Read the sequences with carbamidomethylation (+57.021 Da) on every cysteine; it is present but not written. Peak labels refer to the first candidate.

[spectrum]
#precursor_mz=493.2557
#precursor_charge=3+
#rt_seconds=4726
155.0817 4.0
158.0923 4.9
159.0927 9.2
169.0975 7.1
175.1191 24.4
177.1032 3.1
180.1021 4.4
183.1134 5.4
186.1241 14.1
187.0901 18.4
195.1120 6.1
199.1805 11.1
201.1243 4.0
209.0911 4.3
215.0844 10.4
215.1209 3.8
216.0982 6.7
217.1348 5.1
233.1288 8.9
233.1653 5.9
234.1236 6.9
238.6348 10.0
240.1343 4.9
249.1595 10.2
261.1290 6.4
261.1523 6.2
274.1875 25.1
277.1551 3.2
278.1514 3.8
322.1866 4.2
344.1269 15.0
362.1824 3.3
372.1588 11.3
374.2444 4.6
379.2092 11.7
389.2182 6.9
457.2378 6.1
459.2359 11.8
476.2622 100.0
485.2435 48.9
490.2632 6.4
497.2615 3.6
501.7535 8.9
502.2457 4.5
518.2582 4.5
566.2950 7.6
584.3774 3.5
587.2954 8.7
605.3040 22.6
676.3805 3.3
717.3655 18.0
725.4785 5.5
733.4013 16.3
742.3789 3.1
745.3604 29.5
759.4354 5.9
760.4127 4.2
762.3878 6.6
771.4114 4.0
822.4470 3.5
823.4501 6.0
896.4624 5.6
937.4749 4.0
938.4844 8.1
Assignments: y1 = 175.1191, y2 = 322.1866, y3 = 379.2092, y4 = 476.2622, y4^2+ = 238.6348, y5 = 605.3040, y6 = 733.4013, y7 = 896.4624, y8^2+ = 497.2615, b2 = 261.1290, b3 = 372.1588, b4 = 485.2435, b6 = 745.3604, b8^2+ = 501.7535, y1-17 = 158.0923, y3-17 = 362.1824, y4-17 = 459.2359, y5-18 = 587.2954, a2 = 233.1288, a6 = 717.3655, PG internal = 155.0817, PYK internal = 389.2182, PYKE internal = 518.2582
Putative peptide: M(+15.99)IE(-18.01)LPYKEPGFR
Probability: 90%
Formula: C69H104N16O18S; Calculated mass: 1476.7435 Da; Error: +1.2 ppm; Intensity explained: 57%; Measured neutral mass: 1476.745 Da; Residues the ladder does not order: M1-I2

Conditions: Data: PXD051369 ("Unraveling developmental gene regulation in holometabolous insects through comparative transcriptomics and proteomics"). Organism: Bombyx mori. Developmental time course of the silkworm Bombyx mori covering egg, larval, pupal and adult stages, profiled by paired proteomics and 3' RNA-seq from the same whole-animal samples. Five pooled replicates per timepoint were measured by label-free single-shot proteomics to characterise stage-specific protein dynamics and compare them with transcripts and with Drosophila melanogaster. Conditions of this sample: material: whole animal; time: egg, freshly laid (white); stage: egg. Proteolytic enzyme: trypsin. Spectra were acquired by HCD fragmentation; the instrument was Orbitrap Exploris 480.